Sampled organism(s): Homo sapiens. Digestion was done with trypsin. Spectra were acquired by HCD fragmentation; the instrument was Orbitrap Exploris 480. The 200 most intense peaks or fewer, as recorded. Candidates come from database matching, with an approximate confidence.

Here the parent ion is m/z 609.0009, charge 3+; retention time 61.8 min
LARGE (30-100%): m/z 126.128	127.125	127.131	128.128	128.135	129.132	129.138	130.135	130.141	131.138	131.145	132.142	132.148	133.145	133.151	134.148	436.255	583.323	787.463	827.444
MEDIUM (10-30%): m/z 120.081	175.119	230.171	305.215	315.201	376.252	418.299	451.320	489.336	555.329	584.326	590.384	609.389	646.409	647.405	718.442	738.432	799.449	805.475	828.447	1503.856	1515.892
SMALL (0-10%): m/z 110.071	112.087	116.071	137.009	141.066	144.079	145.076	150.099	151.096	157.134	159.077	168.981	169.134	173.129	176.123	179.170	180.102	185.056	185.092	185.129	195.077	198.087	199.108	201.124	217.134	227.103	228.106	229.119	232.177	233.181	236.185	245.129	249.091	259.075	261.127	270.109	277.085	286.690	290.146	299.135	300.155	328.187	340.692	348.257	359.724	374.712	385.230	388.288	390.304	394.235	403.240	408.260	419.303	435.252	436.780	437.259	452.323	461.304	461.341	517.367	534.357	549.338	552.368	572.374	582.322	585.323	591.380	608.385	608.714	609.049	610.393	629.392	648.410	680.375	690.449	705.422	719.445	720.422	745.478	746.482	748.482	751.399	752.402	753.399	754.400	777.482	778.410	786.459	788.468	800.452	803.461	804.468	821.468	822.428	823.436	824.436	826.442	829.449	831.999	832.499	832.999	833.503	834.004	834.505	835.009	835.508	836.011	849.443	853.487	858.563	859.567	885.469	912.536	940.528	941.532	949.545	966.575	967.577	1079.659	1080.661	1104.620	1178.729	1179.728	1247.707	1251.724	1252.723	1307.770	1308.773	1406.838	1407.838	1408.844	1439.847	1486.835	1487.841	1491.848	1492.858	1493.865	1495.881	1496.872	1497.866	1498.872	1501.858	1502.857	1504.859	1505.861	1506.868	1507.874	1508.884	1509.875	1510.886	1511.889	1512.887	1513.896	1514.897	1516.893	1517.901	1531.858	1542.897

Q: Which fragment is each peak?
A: 451.320 (y_1), 552.368 (y_2), 738.432 (y_4), 885.469 (y_5), 436.255 (b_1), 583.323 (b_2), 680.375 (b_3), 827.444 (b_4), 940.528 (b_5), 534.357 (y_2-H2O), 591.380 (y_3-H2O), 720.422 (y_4-H2O), 821.468 (y_5-CH4SO), 408.260 (a_1), 555.329 (a_2), 799.449 (a_4), 912.536 (a_5), 120.081 (imm. F), 305.215 (intact tag), 126.128 (tag reporter), 127.125 (tag reporter), 127.131 (tag reporter), 128.128 (tag reporter), 128.135 (tag reporter), 129.132 (tag reporter), 129.138 (tag reporter), 130.135 (tag reporter), 130.141 (tag reporter), 131.138 (tag reporter), 131.145 (tag reporter), 132.142 (tag reporter), 132.148 (tag reporter), 133.145 (tag reporter), 133.151 (tag reporter), 134.148 (tag reporter), 437.259 (b_1 isotope), 452.323 (y_1 isotope), 584.326 (b_2 isotope), 800.452 (a_4 isotope), 828.447 (b_4 isotope), 829.449 (b_4 2nd isotope), 941.532 (b_5 isotope)

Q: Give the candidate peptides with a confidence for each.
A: [TMTpro]-MFPFIM[Oxidation]EGTK[TMTpro]
Confidence: 99%

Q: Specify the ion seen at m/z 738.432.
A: m/z 738.432, ion y_4, the last 4 residues (EGTK), charge 1+.

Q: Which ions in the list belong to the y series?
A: y1, y2, y4 and y5.

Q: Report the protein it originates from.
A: Cytoskeleton-associated protein 5 (CKAP5, Q14008), residues 1325 to 1334.

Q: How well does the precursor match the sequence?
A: Taking 609.0010 as the calculated m/z, the error equals -0.1 ppm.